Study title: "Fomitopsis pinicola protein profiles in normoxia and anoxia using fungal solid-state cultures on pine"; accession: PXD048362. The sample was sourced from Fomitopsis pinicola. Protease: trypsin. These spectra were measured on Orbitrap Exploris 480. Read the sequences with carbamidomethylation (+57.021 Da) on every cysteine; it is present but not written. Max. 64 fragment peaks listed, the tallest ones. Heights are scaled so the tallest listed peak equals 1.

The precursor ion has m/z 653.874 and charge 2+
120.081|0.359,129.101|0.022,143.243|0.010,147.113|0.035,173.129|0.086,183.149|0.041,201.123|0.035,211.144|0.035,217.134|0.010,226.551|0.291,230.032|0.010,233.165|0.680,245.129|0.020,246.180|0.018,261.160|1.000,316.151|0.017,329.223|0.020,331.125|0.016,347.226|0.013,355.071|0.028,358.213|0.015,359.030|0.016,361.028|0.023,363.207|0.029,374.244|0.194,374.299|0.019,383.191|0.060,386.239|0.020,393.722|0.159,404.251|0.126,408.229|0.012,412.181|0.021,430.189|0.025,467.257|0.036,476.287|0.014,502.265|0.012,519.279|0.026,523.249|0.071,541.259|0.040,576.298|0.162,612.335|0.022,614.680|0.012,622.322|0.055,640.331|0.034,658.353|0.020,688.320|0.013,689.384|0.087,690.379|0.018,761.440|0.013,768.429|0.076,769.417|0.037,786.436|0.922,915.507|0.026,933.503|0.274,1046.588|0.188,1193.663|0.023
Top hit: LFLFPLGDGTVK (confidence 0.99)
PTMs: none | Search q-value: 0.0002 | Observed mass: 1305.733 Da | Order not fixed by the main ion series: none
Ions assigned: 120.081 (Imm-F) | 129.101 (y1-H2O) | 147.113 (y1) | 173.129 (TV-CO internal) | 183.149 (PL-CO internal) | 201.123 (TV internal) | 211.144 (PL internal) | 217.134 (FP-CO internal) | 233.165 (a2) | 245.129 (FP internal) | 246.180 (y2) | 261.160 (b2) | 331.125 (GDGT internal) | 347.226 (y3) | 358.213 (LFP internal) | 374.244 (b3) | 383.191 (PLGD internal) | 386.239 (y4-H2O) | 393.722 (y8++) | 404.251 (y4) | 408.229 (FLF internal) | 467.257 (y9++) | 519.279 (y5) | 541.259 (PLGDGT internal) | 576.298 (y6) | 689.384 (y7) | 768.429 (y8-H2O) | 769.417 (y8-NH3) | 786.436 (y8) | 933.503 (y9) | 1046.588 (y10) | 1193.663 (y11)